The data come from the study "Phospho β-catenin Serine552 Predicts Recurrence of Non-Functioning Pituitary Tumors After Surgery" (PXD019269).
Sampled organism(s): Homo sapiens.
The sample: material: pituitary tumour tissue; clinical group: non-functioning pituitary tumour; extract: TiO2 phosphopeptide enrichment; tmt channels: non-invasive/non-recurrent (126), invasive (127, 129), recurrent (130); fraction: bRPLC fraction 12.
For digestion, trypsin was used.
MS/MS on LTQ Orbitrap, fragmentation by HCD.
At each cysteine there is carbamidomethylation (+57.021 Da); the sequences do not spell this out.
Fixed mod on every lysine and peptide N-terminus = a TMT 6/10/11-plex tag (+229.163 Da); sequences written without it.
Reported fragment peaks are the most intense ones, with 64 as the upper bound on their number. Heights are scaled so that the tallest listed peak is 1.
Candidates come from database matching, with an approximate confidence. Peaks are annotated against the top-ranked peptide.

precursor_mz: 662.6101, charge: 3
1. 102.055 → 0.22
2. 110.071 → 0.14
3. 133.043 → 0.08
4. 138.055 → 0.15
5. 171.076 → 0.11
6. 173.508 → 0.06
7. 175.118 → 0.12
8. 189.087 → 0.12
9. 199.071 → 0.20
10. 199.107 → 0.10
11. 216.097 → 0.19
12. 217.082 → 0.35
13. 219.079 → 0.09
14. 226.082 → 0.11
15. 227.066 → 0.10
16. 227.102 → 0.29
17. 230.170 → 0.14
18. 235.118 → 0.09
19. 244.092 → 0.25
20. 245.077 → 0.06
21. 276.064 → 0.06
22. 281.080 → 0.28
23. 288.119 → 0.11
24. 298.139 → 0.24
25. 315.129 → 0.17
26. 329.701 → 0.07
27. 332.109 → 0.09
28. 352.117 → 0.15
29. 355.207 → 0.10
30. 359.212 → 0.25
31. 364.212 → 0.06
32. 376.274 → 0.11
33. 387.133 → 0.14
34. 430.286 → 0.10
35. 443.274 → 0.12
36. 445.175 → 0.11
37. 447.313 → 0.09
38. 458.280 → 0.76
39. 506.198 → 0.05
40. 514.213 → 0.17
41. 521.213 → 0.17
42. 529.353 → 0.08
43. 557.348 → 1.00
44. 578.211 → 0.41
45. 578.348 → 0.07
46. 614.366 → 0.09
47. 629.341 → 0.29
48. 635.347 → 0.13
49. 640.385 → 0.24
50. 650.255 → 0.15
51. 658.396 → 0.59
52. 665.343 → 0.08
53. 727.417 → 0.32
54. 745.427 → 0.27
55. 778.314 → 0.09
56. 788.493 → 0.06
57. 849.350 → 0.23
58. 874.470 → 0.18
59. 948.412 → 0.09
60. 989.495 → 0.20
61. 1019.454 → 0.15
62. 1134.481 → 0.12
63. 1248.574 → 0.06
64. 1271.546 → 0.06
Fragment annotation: 102.055 (imm E), 133.043 (imm C(cam)), 171.076 (int TS-H2O), 189.087 (int TS), 199.107 (int PE-CO), 217.082 (y2-CH4SO), 219.079 (int AM(ox)), 227.066 (int ED-H2O), 227.102 (int PE), 230.170 (cleaved tag), 245.077 (int ED), 276.064 (int DC), 281.080 (y2), 288.119 (y3-CH4SO), 298.139 (int PEA), 332.109 (int SED), 352.117 (y3), 359.212 (b1), 387.133 (int CPE), 430.286 (a2), 445.175 (int PEAM(ox)), 458.280 (b2), 514.213 (y5-CH4SO), 529.353 (a3), 557.348 (b3), 578.211 (y5), 640.385 (b4-H2O), 658.396 (b4), 727.417 (b5-H2O), 745.427 (b5), 874.470 (b6), 989.495 (b7), 1248.574 (b10)
Interpretation: EVVTSEDGSDCPEAM(ox)D (99%)
Molecular formula: C75[13C]4H125N18[15N]O36S2
Theoretical neutral mass: 1984.8081 Da
Mass error: +0.2 ppm
Explained intensity: 66%
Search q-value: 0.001
Order taken from the database: G8-D10, P12-E13, M15-D16